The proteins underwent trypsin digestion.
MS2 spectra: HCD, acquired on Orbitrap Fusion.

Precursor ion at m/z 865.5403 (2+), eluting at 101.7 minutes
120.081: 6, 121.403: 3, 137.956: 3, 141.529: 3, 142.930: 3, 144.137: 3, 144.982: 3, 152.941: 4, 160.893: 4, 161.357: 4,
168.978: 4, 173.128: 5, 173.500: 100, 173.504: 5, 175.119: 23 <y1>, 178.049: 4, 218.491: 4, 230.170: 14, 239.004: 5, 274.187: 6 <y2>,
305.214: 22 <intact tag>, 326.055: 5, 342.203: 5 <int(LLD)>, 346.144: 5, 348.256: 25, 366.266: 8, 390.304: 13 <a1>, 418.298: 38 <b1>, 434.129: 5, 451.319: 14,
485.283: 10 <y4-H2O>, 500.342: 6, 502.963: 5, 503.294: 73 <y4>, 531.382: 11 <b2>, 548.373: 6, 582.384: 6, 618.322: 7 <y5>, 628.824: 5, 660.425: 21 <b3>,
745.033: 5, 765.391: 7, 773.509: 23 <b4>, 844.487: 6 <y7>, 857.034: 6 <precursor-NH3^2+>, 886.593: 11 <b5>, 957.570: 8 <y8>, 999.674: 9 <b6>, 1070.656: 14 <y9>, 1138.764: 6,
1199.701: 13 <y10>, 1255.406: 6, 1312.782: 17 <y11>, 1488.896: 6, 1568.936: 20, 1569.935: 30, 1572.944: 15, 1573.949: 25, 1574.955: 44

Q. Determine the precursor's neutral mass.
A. The m/z less the proton mass (1.00728), all multiplied by 2, is 1729.066 Da.

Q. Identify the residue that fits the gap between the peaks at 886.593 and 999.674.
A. Difference 113.081, in line with leucine or isoleucine (L/I) (residue mass 113.084).

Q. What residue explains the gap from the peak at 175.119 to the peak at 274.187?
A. The separation is 99.068, consistent with valine (V) at residue mass 99.068.

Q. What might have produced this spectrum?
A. [TMTpro]-LLELILLDQTVR
Confidence: 0.99

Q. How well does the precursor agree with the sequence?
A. Computed m/z 865.5410, giving -0.8 ppm error.

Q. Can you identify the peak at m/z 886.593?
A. The signal at m/z 886.593 is annotated b5: the first 5 residues (LLELI), charge 1+.

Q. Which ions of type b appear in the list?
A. b1, b2, b3, b4, b5 and b6.

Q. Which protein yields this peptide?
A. Vir like m6A methyltransferase associated (Virma, D3ZKC9), residues 660 to 671 (shared; other genes: 1).